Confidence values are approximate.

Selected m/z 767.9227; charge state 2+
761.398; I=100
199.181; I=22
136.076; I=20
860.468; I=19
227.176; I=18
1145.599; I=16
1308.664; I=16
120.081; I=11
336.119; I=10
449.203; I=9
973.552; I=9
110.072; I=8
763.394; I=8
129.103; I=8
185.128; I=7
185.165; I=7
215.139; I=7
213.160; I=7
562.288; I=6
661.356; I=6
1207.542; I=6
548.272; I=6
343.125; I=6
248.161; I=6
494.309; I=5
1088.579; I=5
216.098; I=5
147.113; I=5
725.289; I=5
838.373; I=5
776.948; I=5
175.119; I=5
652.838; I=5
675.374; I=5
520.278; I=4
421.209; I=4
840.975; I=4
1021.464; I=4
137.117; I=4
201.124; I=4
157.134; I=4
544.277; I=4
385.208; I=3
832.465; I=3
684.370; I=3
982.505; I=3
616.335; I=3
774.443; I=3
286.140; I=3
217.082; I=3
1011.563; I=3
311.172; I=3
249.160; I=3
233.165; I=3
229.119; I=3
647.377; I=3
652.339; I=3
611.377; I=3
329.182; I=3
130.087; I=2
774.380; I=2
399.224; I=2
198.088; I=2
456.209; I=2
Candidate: LLYGDLVPTSGMIR, 0.99
Mods: none; Molecular formula: C69H115N17O20S; Monoisotopic mass: 1533.8225 Da; Precursor mass error: +5.4 ppm; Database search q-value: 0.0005; Observed mass: 1533.831 Da
Peak identities:
ion	m/z
imm. Y	136.076
y1	175.119
int LV-CO	185.165
a2	199.181
int DL-CO	201.124
int LV	213.160
b2	227.176
int DL	229.119
int GDL	286.140
int YGD	336.119
int GDLV	385.208
int LYGD	449.203
b5-H2O	544.277
b5	562.288
a6	647.377
b6	675.374
y7	761.398
b7	774.443
y8	860.468
y9	973.552
y10	1088.579
y11	1145.599
y12	1308.664

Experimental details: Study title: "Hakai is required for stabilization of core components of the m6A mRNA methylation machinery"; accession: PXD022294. Organism of origin: Drosophila melanogaster. Sample details: strain: S2R+; material: cells; silac mix: Hakai knockdown (heavy) vs lacZ control knockdown (light), forward. Digestion protease: trypsin. The peptide ions were fragmented by HCD; the mass spectrometer was Q Exactive Plus.